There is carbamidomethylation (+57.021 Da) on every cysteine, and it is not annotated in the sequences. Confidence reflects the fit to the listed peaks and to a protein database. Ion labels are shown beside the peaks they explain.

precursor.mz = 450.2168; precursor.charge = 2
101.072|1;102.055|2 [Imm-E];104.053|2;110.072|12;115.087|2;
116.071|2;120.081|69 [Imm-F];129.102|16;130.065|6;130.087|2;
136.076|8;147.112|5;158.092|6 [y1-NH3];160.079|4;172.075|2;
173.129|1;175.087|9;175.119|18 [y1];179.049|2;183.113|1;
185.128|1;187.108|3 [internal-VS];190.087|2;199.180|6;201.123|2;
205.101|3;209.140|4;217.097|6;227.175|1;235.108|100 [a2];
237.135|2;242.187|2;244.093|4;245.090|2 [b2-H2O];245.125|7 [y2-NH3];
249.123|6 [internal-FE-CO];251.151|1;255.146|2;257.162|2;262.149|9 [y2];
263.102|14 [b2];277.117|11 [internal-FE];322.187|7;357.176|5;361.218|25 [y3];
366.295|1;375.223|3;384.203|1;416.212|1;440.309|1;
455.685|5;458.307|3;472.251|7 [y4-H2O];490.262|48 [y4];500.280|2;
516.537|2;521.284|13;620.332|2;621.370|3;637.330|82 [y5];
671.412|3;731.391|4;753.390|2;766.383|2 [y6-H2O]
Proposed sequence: DFFEVSR
Confidence: 0.99
Modified residues: none
Elemental formula: C41H58N10O13
Theoretical neutral mass: 898.4185 Da
Error: +0.6 ppm
Explained intensity: 70%
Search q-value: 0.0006
Precursor neutral mass: 898.419 Da
Residues the ladder does not order: D1-F2

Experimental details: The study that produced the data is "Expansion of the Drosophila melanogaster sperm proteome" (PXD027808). Species sampled: Drosophila melanogaster. Sample details: strain: w1118; material: sperm from seminal vesicles; time: 7 days old; medium: cornmeal medium. The proteins had been digested by trypsin. Instrument: Q Exactive.